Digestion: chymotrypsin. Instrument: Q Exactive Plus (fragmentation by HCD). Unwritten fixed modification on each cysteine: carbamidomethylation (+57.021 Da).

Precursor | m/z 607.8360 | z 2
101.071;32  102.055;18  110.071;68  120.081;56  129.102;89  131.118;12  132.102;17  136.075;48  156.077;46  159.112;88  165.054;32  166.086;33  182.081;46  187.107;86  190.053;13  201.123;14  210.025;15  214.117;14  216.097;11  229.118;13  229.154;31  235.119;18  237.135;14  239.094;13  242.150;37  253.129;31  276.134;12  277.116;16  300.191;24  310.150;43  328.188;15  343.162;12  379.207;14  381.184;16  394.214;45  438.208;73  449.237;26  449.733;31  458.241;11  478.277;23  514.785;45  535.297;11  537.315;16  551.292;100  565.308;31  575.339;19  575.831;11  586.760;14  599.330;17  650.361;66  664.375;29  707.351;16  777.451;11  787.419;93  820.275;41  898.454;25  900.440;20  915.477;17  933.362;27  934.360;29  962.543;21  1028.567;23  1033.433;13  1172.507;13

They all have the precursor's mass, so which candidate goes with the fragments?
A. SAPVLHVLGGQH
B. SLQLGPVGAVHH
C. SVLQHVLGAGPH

Chosen: C (SVLQHVLGAGPH). How many b and y ions match? 1 for A, 2 for B and 18 for C.

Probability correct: 99%
Explained peaks:
Imm-Q: 101.071
Imm-H: 110.071
y(1)+: 156.077
a(2)+: 159.112
b(2)+: 187.107
y(2)-H2O+: 235.119
int HV: 237.135
int LQ: 242.150
y(2)+: 253.129
b(3)+: 300.191
y(3)+: 310.150
int LQH: 379.207
y(4)+: 381.184
y(8)++: 394.214
y(5)+: 438.208
y(9)-NH3++: 449.733
y(9)++: 458.241
int VLQH: 478.277
y(10)++: 514.785
a(5)+: 537.315
y(6)+: 551.292
b(5)+: 565.308
y(7)+: 650.361
b(6)+: 664.375
y(8)+: 787.419
y(9)-NH3+: 898.454
y(9)+: 915.477
b(10)+: 962.543
y(10)+: 1028.567